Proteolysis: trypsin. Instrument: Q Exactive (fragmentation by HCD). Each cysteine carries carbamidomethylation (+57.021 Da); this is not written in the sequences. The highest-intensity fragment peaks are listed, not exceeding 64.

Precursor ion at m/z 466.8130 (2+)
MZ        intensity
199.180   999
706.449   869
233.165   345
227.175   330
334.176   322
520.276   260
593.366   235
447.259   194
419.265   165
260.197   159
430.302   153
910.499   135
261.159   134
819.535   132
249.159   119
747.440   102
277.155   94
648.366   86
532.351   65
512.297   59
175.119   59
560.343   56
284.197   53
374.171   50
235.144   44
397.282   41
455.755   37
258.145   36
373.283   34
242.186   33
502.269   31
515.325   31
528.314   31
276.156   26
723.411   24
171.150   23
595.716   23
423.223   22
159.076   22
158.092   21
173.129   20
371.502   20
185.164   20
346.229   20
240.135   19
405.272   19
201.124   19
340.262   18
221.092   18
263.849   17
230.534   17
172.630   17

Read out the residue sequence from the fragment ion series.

The neutral mass is 931.611 Da for the 2+ precursor at m/z 466.8130.

y series, C-terminal end first, starting from the mass of water plus a proton (19.018):
y2 260.197: +241.179 = a gap consistent with K + L/I
y3 373.283: +113.086 = L/I
y4 430.302: +57.019 = G
y5 593.366: +163.064 = Y
y6 706.449: +113.083 = L/I
y7 819.535: +113.086 = L/I
Intact peptide (MH+) less the final y ion: 113.08 = L/I

We read the b series from the N-terminus, starting from a proton (1.007):
b2 227.175: +226.168 = perhaps L/I + L/I
b3 340.262: +113.087 = L/I
b5 560.343: +220.081 = a gap consistent with G + Y
End of the b ladder to MH+ - H2O: 354.27 = a gap (residues unknown)

Together the steps give LLLYGL<241.179>, with each open stretch written as its mass. Mass does not tell L from I, so L stands for either.

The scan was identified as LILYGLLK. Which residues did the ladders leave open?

LK accounts for the 241.179 gap (calc. 241.179).
Whole peptide: calculated 931.611 Da, measured 931.611.

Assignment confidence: confident, 99%
Labelled peaks:
m/z 199.180: a(2)
m/z 706.449: y(6)
m/z 227.175: b(2)
m/z 334.176: internal-LYG
m/z 593.366: y(5)
m/z 447.259: internal-ILYG
m/z 260.197: y(2)
m/z 430.302: y(4)
m/z 819.535: y(7)
m/z 249.159: internal-LY-28
m/z 277.155: internal-LY
m/z 532.351: a(5)
m/z 560.343: b(5)
m/z 284.197: internal-GLL
m/z 373.283: y(3)
m/z 242.186: y(2)-18
m/z 340.262: b(3)
m/z 221.092: internal-YG
Likely co-fragmented peptide: LFILYVKPFEK [z=3] - b(2) 261.159, y(2) 276.156, y(3) 423.223, y(4) 520.276, y(6) 747.440, y(7) 910.499